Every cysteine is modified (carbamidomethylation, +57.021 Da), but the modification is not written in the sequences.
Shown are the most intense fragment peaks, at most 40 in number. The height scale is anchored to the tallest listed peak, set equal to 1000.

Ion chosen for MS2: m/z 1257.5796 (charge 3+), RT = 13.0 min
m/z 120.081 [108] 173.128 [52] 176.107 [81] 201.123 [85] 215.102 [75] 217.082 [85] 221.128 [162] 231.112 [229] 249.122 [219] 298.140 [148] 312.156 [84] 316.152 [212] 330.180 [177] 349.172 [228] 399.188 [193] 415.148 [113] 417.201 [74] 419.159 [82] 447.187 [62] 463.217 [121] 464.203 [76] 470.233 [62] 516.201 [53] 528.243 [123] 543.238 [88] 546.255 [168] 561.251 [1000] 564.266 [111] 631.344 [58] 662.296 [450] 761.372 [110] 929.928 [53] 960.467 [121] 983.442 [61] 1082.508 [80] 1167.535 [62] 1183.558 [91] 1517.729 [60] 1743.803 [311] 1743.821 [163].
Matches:
- FTVDTISAGQGDVM(+15.99)VFVEDPEGNKEEAQVTPDSDK (confidence 90%)
PTMs: oxidation on M14; Matched intensity: 80%; Bonds covered: 12 of 34; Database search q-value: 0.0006; Observed mass: 3769.717 Da
Annotation: 120.081 F immonium, 173.128 TV-CO internal, 201.123 TV internal, 215.102 VD internal, 217.082 DT internal, 221.128 a2, 231.112 b2-H2O, 249.122 b2, 298.140 TVD-H2O internal, 316.152 TVD internal, 330.180 b3-H2O, 349.172 y3, 415.148 PDSD internal, 417.201 TVDT internal, 419.159 GDVM(+15.99) internal, 463.217 b4, 464.203 y4, 543.238 y5-H2O, 546.255 b5-H2O, 561.251 y5, 564.266 b5, 662.296 y6, 761.372 y7, 929.928 y17++, 960.467 y9, 1517.729 y14, 1743.803 y16

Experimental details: The peptides result from digestion with trypsin. Data were collected on Orbitrap Fusion Lumos.